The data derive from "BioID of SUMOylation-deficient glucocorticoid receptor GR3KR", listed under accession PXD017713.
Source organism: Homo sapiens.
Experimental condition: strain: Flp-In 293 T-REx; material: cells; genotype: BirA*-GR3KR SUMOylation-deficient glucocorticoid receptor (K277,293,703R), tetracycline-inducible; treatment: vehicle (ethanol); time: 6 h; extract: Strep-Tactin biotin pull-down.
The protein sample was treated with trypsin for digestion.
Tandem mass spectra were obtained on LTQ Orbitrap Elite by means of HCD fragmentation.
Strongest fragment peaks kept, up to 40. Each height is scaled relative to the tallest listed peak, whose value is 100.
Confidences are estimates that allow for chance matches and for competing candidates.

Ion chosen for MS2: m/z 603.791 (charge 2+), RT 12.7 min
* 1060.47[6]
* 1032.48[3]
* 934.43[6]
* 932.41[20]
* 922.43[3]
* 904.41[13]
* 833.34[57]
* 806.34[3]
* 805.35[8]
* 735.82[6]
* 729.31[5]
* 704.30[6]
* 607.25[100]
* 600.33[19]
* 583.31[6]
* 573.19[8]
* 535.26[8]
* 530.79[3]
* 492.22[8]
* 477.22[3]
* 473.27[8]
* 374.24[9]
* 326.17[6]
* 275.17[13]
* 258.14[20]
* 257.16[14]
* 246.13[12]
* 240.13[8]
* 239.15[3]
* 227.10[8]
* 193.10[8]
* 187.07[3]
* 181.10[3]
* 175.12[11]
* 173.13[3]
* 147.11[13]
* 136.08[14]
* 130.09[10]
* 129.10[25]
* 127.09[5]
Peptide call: (cam)-RYDDPEVQK (65%)
Matched peaks:
  129.10 y1-H2O
  130.09 y1-NH3
  136.08 imm(Y)
  147.11 y1
  227.10 PE internal
  257.16 y2-H2O
  258.14 y2-NH3
  275.17 y2
  326.17 PEV internal
  374.24 y3
  492.22 b3
  583.31 y5-NH3
  600.33 y5
  607.25 b4
  704.30 b5
  833.34 b6
  904.41 a7
  932.41 b7
  1032.48 a8
  1060.47 b8